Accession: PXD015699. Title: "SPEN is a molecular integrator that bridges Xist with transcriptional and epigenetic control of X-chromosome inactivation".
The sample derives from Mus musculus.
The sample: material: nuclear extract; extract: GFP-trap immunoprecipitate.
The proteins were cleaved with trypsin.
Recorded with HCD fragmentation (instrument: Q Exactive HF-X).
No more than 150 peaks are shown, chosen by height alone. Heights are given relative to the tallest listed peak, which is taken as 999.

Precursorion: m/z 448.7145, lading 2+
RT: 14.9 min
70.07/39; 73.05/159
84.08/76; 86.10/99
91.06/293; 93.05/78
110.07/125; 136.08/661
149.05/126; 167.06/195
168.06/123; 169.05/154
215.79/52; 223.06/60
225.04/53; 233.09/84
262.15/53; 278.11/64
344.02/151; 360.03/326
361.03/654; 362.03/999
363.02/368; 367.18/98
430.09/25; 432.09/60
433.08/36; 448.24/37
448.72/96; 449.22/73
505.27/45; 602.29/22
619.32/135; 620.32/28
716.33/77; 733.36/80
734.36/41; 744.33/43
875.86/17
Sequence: YNNDKSR (prob. 0.99)
Calculated monoisotopic mass: 895.4148 Da | Intensity explained: 26%
Peak assignments:
- 262.15: y2
- 505.27: y4
- 619.32: y5
- 733.36: y6
- 367.18: y6^2+
- 278.11: b2
- 602.29: y5-17
- 716.33: y6-17
- 448.72: parent^2+
- 84.08: immonium K-17
- 136.08: immonium Y
- 449.22: parent^2+ isotope
- 620.32: y5 isotope
- 734.36: y6 isotope